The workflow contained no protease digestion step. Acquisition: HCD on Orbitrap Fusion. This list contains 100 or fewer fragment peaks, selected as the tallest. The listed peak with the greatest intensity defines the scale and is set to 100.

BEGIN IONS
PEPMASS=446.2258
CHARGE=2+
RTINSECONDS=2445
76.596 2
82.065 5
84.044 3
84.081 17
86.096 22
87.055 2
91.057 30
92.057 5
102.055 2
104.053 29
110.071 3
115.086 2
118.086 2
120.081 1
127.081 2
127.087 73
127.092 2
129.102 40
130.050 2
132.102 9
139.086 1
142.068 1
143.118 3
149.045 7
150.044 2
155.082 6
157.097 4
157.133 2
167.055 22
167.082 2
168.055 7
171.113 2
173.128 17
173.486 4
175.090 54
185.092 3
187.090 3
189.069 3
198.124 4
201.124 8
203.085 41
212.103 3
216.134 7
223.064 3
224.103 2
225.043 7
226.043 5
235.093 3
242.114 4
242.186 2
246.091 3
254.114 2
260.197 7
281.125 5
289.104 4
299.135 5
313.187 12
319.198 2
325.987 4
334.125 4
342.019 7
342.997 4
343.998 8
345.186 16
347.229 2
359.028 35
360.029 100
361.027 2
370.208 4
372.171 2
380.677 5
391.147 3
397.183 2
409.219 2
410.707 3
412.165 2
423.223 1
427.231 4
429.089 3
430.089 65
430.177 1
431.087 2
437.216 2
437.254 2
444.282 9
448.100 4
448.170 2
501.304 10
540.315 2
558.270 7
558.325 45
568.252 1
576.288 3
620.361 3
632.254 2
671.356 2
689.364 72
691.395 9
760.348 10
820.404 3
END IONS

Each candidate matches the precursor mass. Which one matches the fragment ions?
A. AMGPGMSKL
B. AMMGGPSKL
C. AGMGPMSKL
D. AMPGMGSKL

AMMGGPSKL (B).

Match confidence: very high
Fragment assignments: 84.081 imm K-NH3; 86.096 imm L/I; 104.053 imm M; 132.102 y1; 175.090 a2; 203.085 b2; 212.103 int. GGP; 224.103 int. GPS-H2O; 242.114 int. GPS; 242.186 y2-H2O; 246.091 int. MGG; 260.197 y2; 299.135 int. GGPS; 313.187 int. PSK; 334.125 b3; 345.186 y7^2; 347.229 y3; 370.208 int. GPSK; 380.677 b8^2; 391.147 b4; 410.707 y8^2; 437.216 precursor-H2O^2; 444.282 y4; 448.170 b5; 501.304 y5; 540.315 y6-H2O; 558.325 y6; 632.254 b7; 671.356 y7-H2O; 689.364 y7; 760.348 b8; 820.404 y8